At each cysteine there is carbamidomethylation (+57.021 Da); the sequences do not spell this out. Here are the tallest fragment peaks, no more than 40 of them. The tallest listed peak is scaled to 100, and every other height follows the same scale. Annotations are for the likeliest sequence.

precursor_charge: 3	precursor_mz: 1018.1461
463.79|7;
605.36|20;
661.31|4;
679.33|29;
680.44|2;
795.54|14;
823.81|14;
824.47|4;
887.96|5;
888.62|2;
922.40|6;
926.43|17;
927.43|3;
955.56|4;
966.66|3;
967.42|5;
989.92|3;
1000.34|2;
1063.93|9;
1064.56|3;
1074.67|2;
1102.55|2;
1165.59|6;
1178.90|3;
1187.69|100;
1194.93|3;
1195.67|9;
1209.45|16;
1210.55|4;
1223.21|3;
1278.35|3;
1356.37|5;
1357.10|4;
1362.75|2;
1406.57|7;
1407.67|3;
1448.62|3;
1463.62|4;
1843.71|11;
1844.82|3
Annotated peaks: no ion series assigned
Matches: no reliable match

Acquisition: Sample species: Homo sapiens. Sample details: strain: BT474; material: isolated integrin-associated adhesion complexes. Spectrometer: LTQ FT. The fragment scans are low resolution (about ±0.5 m/z).